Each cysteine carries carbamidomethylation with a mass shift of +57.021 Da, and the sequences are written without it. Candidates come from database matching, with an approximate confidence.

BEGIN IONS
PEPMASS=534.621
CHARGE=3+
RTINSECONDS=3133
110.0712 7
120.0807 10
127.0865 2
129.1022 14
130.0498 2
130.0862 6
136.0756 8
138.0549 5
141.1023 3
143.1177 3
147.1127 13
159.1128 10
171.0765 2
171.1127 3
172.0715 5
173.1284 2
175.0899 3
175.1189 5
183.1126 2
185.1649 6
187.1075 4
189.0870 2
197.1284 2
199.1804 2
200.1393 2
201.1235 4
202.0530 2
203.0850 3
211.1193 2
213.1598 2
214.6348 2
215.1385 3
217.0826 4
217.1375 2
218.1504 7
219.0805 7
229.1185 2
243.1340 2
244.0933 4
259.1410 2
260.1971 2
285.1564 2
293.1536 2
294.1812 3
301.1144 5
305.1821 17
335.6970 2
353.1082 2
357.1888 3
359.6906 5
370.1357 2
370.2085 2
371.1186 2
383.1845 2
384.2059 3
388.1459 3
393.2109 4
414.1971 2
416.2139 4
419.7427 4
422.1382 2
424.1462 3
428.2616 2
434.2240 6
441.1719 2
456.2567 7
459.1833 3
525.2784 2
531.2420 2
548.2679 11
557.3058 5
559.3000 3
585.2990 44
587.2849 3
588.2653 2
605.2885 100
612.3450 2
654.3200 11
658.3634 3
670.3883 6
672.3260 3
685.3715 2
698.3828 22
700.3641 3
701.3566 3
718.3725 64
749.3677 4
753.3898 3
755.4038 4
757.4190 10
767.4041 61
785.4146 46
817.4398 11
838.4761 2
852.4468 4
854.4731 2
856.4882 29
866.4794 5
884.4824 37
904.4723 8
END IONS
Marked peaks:
129.1022,y1-H2O
130.0862,y1-NH3
143.1177,int. LG-CO
147.1127,y1
159.1128,int. SV-CO
171.1127,int. LG
172.0715,int. GN
185.1649,int. VL-CO
187.1075,int. SV
189.0870,int. ES-CO
200.1393,y2-H2O
201.1235,y2-NH3
211.1193,b2-NH3
213.1598,int. VL
215.1385,int. EL-CO
217.0826,int. ES
218.1504,y2
229.1185,int. EV
243.1340,int. EL
244.0933,int. NE
285.1564,int. LGN
293.1536,b5^2
301.1144,int. GNE
305.1821,y3
357.1888,b3
359.6906,y7^2
384.2059,b7-H2O^2
388.1459,int. GNES
393.2109,b7^2
414.1971,int. LGNE
416.2139,y4-H2O
428.2616,a4
434.2240,y4
456.2567,b4
531.2420,y5-NH3
548.2679,y5
557.3058,a5
585.2990,b5
588.2653,y6-NH3
605.2885,y6
670.3883,a6
698.3828,b6
700.3641,y7-H2O
718.3725,y7
757.4190,a7
767.4041,b7-H2O
785.4146,b7
817.4398,y8
856.4882,a8
866.4794,b8-H2O
884.4824,b8
904.4723,y9
Sequence: AREVELSVLGNESAK [99%]
Formula: C67H116N20O25
Calculated mass: 1600.8420 Da
Matched intensity: 80%
Bond coverage: 12 of 14
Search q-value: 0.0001
Source protein: D-alanine--D-alanine ligase (ddl, A0A857DIT1)
Location: 228-242

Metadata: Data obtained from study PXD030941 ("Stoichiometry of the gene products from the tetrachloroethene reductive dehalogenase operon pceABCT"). The biological material was derived from Dehalobacter restrictus. Cleavage enzyme: trypsin. Run on Orbitrap Exploris 480, fragmented with HCD.